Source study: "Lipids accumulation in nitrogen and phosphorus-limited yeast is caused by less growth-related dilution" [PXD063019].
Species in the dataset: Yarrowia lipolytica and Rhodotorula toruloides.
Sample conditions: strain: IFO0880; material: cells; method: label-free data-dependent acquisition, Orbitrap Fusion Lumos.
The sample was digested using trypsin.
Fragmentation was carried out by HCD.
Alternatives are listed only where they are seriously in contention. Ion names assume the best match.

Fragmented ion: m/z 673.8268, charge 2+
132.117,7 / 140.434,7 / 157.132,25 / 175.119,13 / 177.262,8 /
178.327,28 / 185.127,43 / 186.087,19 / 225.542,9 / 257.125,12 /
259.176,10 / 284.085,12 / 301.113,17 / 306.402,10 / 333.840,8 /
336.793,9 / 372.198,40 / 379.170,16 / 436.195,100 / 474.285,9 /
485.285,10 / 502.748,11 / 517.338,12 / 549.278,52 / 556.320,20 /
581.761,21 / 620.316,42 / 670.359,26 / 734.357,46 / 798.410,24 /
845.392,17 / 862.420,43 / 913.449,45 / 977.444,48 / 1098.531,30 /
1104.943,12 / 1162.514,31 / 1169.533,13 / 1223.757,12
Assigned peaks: 175.12 [y1 +R], 379.17 [y3 +GM(+15.99)], 436.20 [y4 +G], 549.28 [y5 +I], 620.32 [y6 +A], 734.36 [y7 +N], 862.42 [y8 +Q], 977.44 [y9 +D], 1162.51 [y11 +GQ], 581.76 [y11++], 185.13 [b2 +LA], 372.20 [y4-CH4SO], 556.32 [y6-CH4SO], 670.36 [y7-CH4SO], 845.39 [y8-NH3], 913.45 [y9-CH4SO], 157.13 [a2], 186.09 [int GQ], 257.13 [int AGQ], 301.11 [int GQD]
Assignment: LAGQDQNAIGGM(+15.99)R
Certainty: 99%
Theoretical neutral mass: 1345.6408 Da
Error: -1.3 ppm
Matched intensity: 74%
Cleavages seen: 9 of 12
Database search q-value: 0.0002
Taxon: Rhodotorula toruloides
Neutral mass: 1345.639 Da
Residues whose order the peaks leave open: L1-A2, G3-Q4, G11-M12